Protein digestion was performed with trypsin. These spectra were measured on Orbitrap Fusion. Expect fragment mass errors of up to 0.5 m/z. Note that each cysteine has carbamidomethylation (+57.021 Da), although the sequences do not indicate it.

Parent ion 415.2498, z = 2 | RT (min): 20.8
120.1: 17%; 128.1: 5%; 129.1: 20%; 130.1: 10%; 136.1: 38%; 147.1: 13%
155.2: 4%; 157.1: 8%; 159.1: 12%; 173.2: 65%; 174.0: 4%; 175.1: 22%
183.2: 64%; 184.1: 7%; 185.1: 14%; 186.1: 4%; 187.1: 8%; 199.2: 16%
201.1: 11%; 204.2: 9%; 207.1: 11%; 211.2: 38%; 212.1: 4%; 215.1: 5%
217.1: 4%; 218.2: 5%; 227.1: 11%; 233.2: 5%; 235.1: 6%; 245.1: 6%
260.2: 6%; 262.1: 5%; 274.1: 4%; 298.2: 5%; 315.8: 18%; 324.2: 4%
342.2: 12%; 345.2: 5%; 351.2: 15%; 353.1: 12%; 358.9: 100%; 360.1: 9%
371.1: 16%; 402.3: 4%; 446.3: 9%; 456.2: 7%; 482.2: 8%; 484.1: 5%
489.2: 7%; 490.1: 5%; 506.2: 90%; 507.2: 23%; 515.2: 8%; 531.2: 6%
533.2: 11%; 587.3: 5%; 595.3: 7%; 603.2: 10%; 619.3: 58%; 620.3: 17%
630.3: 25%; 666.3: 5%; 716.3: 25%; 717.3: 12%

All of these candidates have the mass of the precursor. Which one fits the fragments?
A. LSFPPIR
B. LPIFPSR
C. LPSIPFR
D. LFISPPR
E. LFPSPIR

LPIFPSR, candidate B.

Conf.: 0.99
Annotation: {"175.1": "y1", "262.1": "y2", "506.2": "y4", "619.3": "y5", "716.3": "y6", "358.9": "y6++", "211.2": "b2", "324.2": "b3", "157.1": "y1-H2O", "489.2": "y4-NH3", "183.2": "a2", "120.1": "Imm-F", "507.2": "y4 iso1", "620.3": "y5 iso1", "717.3": "y6 iso1"}